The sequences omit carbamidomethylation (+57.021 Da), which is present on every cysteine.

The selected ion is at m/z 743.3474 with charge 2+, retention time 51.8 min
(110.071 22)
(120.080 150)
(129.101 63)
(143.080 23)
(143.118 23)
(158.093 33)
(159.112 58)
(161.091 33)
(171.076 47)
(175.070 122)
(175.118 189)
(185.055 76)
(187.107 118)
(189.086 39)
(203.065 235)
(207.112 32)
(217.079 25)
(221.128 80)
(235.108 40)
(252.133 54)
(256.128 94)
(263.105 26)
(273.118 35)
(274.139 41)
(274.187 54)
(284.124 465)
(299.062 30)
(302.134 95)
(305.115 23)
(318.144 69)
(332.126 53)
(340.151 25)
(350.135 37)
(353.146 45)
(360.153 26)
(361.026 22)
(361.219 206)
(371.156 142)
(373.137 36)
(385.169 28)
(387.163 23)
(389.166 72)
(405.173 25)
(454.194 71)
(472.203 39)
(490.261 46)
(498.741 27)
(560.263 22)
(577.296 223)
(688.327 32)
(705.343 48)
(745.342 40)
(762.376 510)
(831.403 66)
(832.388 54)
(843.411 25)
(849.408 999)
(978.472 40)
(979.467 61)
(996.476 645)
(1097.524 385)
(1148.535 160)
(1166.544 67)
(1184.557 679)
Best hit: DSVSTFSGQSESVR, probability 0.99
Monoisotopic mass: 1484.6743 Da | Mass error: +4.0 ppm | Share of listed intensity explained: 84% | Backbone bonds with an ion: 12 of 13 | Organism: Homo sapiens
Interpreted peaks: {"175.12": "y1", "274.19": "y2", "361.22": "y3", "490.26": "y4", "577.30": "y5", "705.34": "y6", "762.38": "y7", "849.41": "y8", "996.48": "y9", "498.74": "y9++", "1097.52": "y10", "1184.56": "y11", "203.07": "b2", "302.13": "b3", "389.17": "b4", "158.09": "y1-NH3", "560.26": "y5-NH3", "688.33": "y6-NH3", "745.34": "y7-NH3", "831.40": "y8-H2O", "832.39": "y8-NH3", "978.47": "y9-H2O", "1166.54": "y11-H2O", "185.06": "b2-H2O", "284.12": "b3-H2O", "371.16": "b4-H2O", "472.20": "b5-H2O", "175.07": "a2", "274.14": "a3", "159.11": "internal SV-CO", "161.09": "internal ST-CO", "171.08": "internal ST-H2O", "187.11": "internal SV", "189.09": "internal ST", "207.11": "internal FS-CO", "235.11": "internal FS", "273.12": "internal SGQ", "360.15": "internal SGQS", "120.08": "imm. F"}

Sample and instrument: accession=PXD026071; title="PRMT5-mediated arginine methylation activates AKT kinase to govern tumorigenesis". Sample origin: Homo sapiens. Sample details: strain: HEK293T; material: cells; genotype: HA-AKT1 overexpression; time: 48 h post transfection; extract: HA immunoprecipitation, AKT1 gel band. The proteins had been digested by trypsin. Setup: Orbitrap Fusion Lumos, HCD.